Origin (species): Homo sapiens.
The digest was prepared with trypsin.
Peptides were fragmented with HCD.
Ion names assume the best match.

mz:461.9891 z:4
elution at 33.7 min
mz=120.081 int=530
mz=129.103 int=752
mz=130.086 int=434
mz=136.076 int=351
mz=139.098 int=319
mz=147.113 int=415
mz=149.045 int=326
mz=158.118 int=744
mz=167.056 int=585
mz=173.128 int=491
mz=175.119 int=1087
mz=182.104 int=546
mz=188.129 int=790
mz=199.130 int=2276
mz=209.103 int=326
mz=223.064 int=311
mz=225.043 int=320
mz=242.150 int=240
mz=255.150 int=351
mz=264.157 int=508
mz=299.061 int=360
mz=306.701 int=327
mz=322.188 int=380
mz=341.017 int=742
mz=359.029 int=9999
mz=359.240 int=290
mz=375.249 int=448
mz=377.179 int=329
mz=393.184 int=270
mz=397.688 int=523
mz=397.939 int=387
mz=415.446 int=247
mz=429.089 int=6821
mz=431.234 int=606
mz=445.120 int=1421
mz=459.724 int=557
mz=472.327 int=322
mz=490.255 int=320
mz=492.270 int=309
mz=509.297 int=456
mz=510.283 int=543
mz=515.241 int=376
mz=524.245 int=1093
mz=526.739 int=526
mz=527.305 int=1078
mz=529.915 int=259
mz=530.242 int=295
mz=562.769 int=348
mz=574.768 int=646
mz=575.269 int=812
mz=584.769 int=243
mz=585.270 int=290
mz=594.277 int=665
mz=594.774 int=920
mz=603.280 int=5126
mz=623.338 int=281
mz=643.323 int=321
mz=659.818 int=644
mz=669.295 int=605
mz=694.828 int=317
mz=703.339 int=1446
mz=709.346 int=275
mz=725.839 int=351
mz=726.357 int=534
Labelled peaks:
175.119  y1 +R
459.724  y7++
524.245  y8++ +E
574.768  y9++ +T
603.280  y10++ +G
659.818  y11++ +I
515.241  y8-H2O++
594.277  y10-H2O++
694.828  y12-NH3++
575.269  y9++ isotope
594.774  y10-H2O++ isotope
Peptide matches:
  (ac)-RLQSIGTENTEENRR	90%
PTMs: acetylation on the N-terminus
Molecular formula: C73H125N27O29
Error: +7.4 ppm
Intensity explained: 22%
Species: Homo sapiens
Order not fixed by the main ion series: R1-S4, N9-R14